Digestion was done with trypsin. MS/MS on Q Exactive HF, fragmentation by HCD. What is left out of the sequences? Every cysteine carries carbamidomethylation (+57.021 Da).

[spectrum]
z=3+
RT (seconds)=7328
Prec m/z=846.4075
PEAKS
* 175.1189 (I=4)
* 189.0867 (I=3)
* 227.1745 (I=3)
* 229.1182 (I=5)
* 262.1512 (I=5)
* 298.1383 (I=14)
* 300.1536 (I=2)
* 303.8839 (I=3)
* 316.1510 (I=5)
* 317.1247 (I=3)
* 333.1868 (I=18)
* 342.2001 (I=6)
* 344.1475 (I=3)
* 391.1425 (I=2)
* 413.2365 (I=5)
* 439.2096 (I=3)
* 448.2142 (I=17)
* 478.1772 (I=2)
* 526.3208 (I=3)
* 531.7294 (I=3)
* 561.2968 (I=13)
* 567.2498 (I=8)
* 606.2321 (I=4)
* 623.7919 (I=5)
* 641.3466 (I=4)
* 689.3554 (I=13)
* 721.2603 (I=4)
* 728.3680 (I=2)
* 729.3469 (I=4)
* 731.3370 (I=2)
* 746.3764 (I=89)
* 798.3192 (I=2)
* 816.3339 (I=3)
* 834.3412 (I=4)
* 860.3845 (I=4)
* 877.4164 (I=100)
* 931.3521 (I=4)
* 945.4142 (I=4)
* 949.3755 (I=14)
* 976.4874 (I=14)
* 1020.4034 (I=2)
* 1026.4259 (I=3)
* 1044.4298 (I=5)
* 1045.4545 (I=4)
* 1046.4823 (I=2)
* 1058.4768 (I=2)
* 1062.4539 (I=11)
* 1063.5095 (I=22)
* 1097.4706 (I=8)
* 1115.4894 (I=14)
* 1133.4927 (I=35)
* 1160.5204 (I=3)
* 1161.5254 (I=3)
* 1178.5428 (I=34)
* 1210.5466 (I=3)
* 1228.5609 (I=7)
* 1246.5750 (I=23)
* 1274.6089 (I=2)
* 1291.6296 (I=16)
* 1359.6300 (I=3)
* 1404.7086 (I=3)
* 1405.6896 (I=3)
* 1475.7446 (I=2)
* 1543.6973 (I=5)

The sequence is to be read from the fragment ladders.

The precursor ion at m/z 846.4075 carries charge 3+, so its neutral mass is 2536.201 Da.

y series read C-terminus first; origin at water plus a proton (19.018):
y1 175.1189: +156.1011 = R
y2 262.1512: +87.0323 = S
y3 333.1868: +71.0356 = A
y4 448.2142: +115.0274 = D
y5 561.2968: +113.0826 = L/I
y6 689.3554: +128.0586 = Q
y7 746.3764: +57.0210 = G
y8 877.4164: +131.0400 = M
y9 976.4874: +99.0710 = V
y10 1063.5095: +87.0221 = S
y11 1178.5428: +115.0333 = D
y12 1291.6296: +113.0868 = L/I
y13 1404.7086: +113.0790 = L/I
y14 1475.7446: +71.0360 = A
Delta (MH+ - last y): 1061.46 = residues left unassigned

b ladder, read from the N-terminal end, beginning with a proton (1.007):
b2 189.0867: +188.0794 = a gap, perhaps G + M, or S + T
b4 391.1425: +202.0558 = a gap, perhaps D + S
b5 478.1772: +87.0347 = S
b6 606.2321: +128.0549 = Q
b7 721.2603: +115.0282 = D
b8 834.3412: +113.0809 = L/I
b9 949.3755: +115.0343 = D
b10 1062.4539: +113.0784 = L/I
b11 1133.4927: +71.0388 = A
b12 1246.5750: +113.0823 = L/I

These steps get as far as [188.0794][202.0558]SQDLDLALLDSVMGQLDASR, leaving the gaps open. Mass does not tell L from I, so L stands for either.

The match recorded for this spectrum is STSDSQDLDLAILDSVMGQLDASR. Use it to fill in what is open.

ST weighs 188.080, for the gap of 188.0794.
SD weighs 202.059, for the gap of 202.0558.
The peptide's calculated mass is 2536.196 Da.

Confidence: 99%
Fragment ions:
  175.1189 y1
  262.1512 y2
  333.1868 y3
  448.2142 y4
  561.2968 y5
  689.3554 y6
  746.3764 y7
  877.4164 y8
  439.2096 y8 2+
  976.4874 y9
  1063.5095 y10
  1178.5428 y11
  1291.6296 y12
  1404.7086 y13
  1475.7446 y14
  189.0867 b2
  391.1425 b4
  478.1772 b5
  606.2321 b6
  721.2603 b7
  834.3412 b8
  949.3755 b9
  1062.4539 b10
  1133.4927 b11
  1246.5750 b12
  728.3680 y7-H2O
  729.3469 y7-NH3
  860.3845 y8-NH3
  1046.4823 y10-NH3
  1160.5204 y11-H2O
  1161.5254 y11-NH3
  1274.6089 y12-NH3
  816.3339 b8-H2O
  931.3521 b9-H2O
  1115.4894 b11-H2O
  1228.5609 b12-H2O
  1543.6973 b15-H2O
  227.1745 internal IL
  229.1182 internal DL
  298.1383 internal LDS-H2O
  300.1536 internal DLA
  316.1510 internal LDS
  317.1247 internal MGQ
  342.2001 internal LDL
  413.2365 internal LDLA